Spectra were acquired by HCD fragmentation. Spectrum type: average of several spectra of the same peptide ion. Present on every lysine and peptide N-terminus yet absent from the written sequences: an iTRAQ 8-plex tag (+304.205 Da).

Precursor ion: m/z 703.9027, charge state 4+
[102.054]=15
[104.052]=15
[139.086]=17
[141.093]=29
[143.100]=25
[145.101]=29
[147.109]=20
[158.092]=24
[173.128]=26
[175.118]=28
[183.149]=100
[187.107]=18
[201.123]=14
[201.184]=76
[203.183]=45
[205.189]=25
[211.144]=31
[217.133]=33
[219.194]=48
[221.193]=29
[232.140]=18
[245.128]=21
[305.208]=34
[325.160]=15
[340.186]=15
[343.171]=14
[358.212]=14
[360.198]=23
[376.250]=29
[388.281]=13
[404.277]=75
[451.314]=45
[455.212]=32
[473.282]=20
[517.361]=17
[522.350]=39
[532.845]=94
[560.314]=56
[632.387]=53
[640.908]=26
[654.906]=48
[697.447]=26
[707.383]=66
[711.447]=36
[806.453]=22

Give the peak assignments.
175.118: y1
232.140: y2
360.198: y3
473.282: y4
560.314: y5
707.383: y6
806.453: y7
404.277: b1
517.361: b2
632.387: b3
532.845: b4^2
654.906: b6^2
711.447: b7^2
158.092: y1-NH3
343.171: y3-NH3
173.128: SI-CO internal
183.149: PI-CO internal
201.123: SI internal
211.144: PI internal
217.133: PF-CO internal
245.128: PF internal
340.186: PIE internal
358.212: PFL internal
455.212: PIED internal
102.054: imm. E
104.052: imm. M
305.208: tag ion

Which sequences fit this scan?
1. VLDKPFLMPIEDVFSIQGR 0.99

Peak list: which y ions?
y1, y2, y3, y4, y5, y6 and y7.

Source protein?
Elongation factor Tu, mitochondrial (TUFA, Q9ZT91), residues 263 to 281.

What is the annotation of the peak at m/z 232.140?
The identity of the m/z 232.140 peak is y2: the last 2 residues (GR), charge 1+.